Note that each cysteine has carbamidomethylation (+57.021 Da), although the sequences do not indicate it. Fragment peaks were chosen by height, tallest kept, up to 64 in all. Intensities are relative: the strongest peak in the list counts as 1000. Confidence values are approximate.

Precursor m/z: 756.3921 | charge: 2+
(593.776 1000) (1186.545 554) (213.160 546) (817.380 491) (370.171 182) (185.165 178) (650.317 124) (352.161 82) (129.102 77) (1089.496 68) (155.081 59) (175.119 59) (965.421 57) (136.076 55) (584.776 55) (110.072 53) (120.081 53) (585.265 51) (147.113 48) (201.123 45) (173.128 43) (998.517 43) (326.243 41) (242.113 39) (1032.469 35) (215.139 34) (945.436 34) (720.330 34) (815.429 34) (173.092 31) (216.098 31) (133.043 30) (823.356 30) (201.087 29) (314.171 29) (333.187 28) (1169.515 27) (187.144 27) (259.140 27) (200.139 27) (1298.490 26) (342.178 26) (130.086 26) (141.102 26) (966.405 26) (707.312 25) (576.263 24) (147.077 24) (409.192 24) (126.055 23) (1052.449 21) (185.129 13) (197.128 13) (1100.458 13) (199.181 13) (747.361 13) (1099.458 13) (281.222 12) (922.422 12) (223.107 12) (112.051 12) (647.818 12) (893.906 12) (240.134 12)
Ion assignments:
155.081,internal PG
175.119,y1
185.165,a2
213.160,b2
216.098,internal SQ
242.113,internal PGS
259.140,y2-NH3
326.243,b3
333.187,y3
370.171,internal PGSQ
409.192,y8²⁺
584.776,y12-H2O²⁺
585.265,y12-NH3²⁺
593.776,y12²⁺
650.317,y13²⁺
720.330,y7
817.380,y8
945.436,y9
1032.469,y10
1089.496,y11
1169.515,y12-NH3
1186.545,y12
Possible peptides: {"VLIPGSQPGSNEGTR": "very strong"}
PTMs: none
Share of listed intensity explained: 75%
Cleavages seen: 9 of 14
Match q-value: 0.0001
From protein: Uncharacterized protein (GL50803_0016935, A8B2K1)
Position in protein: 122-136
Stretches of unproven order: V1-L2, G9-E12, G13-T14

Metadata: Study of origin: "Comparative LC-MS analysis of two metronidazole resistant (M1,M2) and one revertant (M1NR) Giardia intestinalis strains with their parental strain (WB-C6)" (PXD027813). Source organism: Giardia lamblia ATCC 50803. Sample conditions: material: trophozoite cells; medium: TYI-S-33; strain: WB-C6; genotype: parental, metronidazole sensitive. The protease here was trypsin. Precursors were fragmented using HCD; instrument: Q Exactive Plus.